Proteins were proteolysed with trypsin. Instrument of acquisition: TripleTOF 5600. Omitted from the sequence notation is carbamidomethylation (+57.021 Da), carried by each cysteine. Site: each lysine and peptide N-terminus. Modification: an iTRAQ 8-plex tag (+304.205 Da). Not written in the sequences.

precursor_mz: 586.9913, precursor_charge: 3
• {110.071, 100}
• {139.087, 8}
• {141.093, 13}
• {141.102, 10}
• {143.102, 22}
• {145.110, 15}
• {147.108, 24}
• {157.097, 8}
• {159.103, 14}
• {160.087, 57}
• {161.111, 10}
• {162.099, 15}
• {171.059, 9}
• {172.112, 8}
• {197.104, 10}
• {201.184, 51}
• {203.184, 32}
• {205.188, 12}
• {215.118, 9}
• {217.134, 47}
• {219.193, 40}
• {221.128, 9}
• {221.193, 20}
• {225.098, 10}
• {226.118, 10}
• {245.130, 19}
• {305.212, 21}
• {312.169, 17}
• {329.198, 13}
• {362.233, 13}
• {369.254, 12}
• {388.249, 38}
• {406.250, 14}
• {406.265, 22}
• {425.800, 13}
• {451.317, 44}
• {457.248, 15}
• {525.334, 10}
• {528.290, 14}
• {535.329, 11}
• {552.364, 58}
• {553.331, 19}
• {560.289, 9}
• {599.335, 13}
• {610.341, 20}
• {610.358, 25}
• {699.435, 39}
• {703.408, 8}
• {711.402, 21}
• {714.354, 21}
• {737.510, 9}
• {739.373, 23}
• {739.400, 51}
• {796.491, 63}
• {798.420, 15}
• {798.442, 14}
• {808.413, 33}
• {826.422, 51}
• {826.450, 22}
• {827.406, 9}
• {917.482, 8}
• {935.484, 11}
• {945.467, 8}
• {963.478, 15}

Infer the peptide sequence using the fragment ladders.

Precursor record: m/z 586.9913 | charge 3+ | neutral mass 1757.952 Da.

y ions read from the C-terminal end; the starting point is water plus a proton (19.018):
y1 451.317: +432.299 = K(+304.21)
y2 552.364: +101.047 = T
y3 699.435: +147.071 = F
y4 796.491: +97.056 = P
Gap between the last y ion and the whole peptide (MH+): 962.47 = a gap of unknown composition

b series, N-terminal residue first, counted from a proton (1.007):
b1 406.265: +405.258 = T with the terminal +304.21
b2 553.331: +147.066 = F
b3 610.358: +57.027 = G
b4 739.400: +129.042 = E
b5 826.422: +87.022 = S
b6 963.478: +137.056 = H

Match: TFGESHPFTK, calculated mass 1757.956 Da.

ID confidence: 99%
Marked peaks:
ion	m/z
y1	451.32
y2	552.36
y3	699.44
y4	796.49
b1	406.27
b2	553.33
b3	610.36
b4	739.40
b5	826.42
b6	963.48
b2-H2O	535.33
b5-H2O	808.41
b6-H2O	945.47
a2	525.33
a4	711.40
immonium H	110.07
whole tag	305.21